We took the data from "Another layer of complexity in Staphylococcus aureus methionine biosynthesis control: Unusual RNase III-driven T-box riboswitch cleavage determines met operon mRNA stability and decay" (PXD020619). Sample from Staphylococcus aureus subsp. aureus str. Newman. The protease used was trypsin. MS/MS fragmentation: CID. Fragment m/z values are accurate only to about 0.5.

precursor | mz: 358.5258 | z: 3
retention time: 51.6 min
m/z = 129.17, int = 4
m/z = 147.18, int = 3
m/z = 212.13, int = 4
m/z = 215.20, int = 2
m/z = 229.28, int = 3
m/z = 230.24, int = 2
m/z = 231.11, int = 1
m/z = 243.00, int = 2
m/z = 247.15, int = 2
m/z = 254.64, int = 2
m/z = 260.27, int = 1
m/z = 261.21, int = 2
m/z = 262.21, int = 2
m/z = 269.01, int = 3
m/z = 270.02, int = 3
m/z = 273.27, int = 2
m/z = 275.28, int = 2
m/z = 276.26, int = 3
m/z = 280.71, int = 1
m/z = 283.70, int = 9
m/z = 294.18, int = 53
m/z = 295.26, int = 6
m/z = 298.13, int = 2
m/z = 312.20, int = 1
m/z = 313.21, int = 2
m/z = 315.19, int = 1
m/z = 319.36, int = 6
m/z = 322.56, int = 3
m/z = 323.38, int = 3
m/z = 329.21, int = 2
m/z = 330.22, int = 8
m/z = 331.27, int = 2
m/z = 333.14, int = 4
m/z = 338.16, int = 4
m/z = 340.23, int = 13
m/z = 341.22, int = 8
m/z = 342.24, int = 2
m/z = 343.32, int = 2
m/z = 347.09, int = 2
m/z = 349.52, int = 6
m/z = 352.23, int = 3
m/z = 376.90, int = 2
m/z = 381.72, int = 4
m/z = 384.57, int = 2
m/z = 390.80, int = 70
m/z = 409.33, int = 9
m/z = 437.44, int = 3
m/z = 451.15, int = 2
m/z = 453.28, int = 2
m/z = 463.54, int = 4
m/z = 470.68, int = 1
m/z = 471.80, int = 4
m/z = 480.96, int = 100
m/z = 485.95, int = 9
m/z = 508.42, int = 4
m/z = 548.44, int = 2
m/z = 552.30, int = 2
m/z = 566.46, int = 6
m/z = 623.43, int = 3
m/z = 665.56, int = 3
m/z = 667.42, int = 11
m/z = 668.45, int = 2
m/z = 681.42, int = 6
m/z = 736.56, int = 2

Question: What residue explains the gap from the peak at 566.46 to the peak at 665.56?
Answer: The step is 99.10; valine (V) has residue mass 99.07 and matches it.

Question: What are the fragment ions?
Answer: 147.18: y1, 294.18: y2, 409.33: y3, 508.42: y4, 623.43: y5, 437.44: y7^2+, 480.96: y8^2+, 338.16: b3, 566.46: b5, 283.70: b5^2+, 665.56: b6, 390.80: b7^2+, 129.17: y1-H2O, 276.26: y2-H2O

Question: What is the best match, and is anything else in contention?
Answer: LSHLDVDFK
Probability correct: 99%

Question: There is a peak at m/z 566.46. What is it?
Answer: The ion b5 gives the peak at m/z 566.46; it corresponds to the first 5 residues (LSHLD), charge 1+.